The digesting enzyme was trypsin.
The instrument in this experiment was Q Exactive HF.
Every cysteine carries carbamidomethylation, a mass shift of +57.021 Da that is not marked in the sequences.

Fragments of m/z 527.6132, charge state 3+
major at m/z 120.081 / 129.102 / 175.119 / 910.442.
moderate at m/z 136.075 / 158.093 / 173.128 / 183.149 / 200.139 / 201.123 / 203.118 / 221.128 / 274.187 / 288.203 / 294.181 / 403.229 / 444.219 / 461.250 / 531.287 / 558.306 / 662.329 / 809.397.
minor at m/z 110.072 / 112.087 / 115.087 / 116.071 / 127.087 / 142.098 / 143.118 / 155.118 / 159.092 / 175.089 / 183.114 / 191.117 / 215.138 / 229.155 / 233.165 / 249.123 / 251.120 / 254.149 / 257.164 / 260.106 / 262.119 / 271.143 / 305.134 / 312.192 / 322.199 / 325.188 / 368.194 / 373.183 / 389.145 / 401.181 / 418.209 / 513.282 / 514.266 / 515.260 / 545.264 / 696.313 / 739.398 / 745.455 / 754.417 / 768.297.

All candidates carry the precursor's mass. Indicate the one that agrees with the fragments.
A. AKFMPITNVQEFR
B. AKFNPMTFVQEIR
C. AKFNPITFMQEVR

C
Matches (b and y ions) = 2 for A, 5 for B and 10 for C.

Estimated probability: 0.99
Peak assignments: 112.09 [R-NH3 immonium]; 120.08 [F immonium]; 158.09 [y1-NH3]; 175.12 [y1]; 183.11 [b2-NH3]; 200.14 [b2]; 215.14 [internal IT]; 221.13 [internal TF-CO]; 249.12 [internal TF]; 257.16 [y2-NH3]; 260.11 [internal MQ]; 262.12 [internal FN]; 271.14 [b5-NH3^2+]; 274.19 [y2]; 294.18 [internal PIT-H2O]; 312.19 [internal PIT]; 325.19 [internal NPI]; 389.15 [internal MQE]; 403.23 [y3]; 444.22 [b4-NH3]; 461.25 [b4]; 513.28 [y4-H2O]; 514.27 [y4-NH3]; 531.29 [y4]; 558.31 [b5]; 662.33 [y5]; 754.42 [b7-H2O]; 809.40 [y6]; 910.44 [y7]